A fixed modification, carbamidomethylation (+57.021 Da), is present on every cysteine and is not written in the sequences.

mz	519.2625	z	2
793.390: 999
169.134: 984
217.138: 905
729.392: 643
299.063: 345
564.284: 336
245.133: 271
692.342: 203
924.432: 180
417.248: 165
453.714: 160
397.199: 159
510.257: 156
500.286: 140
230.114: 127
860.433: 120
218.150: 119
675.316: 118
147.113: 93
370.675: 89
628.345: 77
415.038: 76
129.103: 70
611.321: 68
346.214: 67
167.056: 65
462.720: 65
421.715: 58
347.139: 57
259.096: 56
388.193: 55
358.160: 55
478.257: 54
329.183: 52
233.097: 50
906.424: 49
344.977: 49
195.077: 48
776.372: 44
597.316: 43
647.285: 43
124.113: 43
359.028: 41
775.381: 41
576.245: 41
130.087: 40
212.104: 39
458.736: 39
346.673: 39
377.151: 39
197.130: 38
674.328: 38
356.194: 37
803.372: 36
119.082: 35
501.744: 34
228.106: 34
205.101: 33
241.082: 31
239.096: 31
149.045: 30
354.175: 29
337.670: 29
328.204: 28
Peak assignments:
mz,ion
147.113,y1
218.150,y2
346.214,y3
417.248,y4
564.284,y5
692.342,y6
346.673,y6 2+
793.390,y7
397.199,y7 2+
924.432,y8
462.720,y8 2+
245.133,b2
129.103,y1-H2O
130.087,y1-NH3
329.183,y3-NH3
500.286,y5-CH4SO
628.345,y6-CH4SO
675.316,y6-NH3
729.392,y7-CH4SO
775.381,y7-H2O
776.372,y7-NH3
388.193,y7-H2O 2+
860.433,y8-CH4SO
906.424,y8-H2O
453.714,y8-H2O 2+
217.138,a2
510.257,prec-H2O 2+
205.101,int(MT-CO)
212.104,int(TQ-H2O)
230.114,int(TQ)
233.097,int(MT)
347.139,int(QM[+15.9949]A)
377.151,int(TQM[+15.9949])
Candidates:
1. LMTQM[+15.9949]AQAK: very strong, 99%
PTMs: oxidation on M5
Monoisotopic mass: 1036.5045 Da
Error: +5.7 ppm
Intensity explained: 69%
Precursor neutral mass: 1036.510 Da

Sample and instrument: Sampled organism(s): Homo sapiens. Enzymatic digestion was performed using trypsin. Method used for fragmentation: HCD.